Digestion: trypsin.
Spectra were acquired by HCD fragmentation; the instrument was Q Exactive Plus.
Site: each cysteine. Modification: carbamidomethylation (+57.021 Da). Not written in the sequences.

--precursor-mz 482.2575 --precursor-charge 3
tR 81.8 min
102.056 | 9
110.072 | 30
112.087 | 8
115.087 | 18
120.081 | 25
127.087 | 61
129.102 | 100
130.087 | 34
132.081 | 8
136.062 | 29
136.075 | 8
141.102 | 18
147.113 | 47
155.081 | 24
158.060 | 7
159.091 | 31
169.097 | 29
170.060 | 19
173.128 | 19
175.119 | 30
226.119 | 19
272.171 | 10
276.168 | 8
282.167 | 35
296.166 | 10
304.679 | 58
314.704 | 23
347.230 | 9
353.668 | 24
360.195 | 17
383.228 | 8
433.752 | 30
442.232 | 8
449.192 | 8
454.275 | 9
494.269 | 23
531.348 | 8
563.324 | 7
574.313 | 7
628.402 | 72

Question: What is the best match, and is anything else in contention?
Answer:
1) GPAKAS(ph)PQPALTVK (near certain, 99%)

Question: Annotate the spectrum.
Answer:
  127.087 a2
  129.102 y1-H2O
  130.087 y1-NH3
  147.113 y1
  155.081 b2
  169.097 b4-NH3 2+
  226.119 b3
  296.166 b7-H3PO4 2+
  314.704 y6 2+
  347.230 y3
  360.195 b8-H3PO4 2+
  383.228 int PALT
  449.192 b9-NH3 2+
  494.269 b6-H3PO4
  531.348 y5
  628.402 y6

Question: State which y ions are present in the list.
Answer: y1, y3, y5 and y6.

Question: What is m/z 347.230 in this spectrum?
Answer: Peak m/z 347.230 -> y3: the last 3 residues (TVK), charge 1+.

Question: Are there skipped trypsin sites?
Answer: 1, C-terminal to K4.

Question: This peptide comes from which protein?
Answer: Uncharacterized protein C19orf47 (C19orf47, Q8N9M1), residues 301 to 314.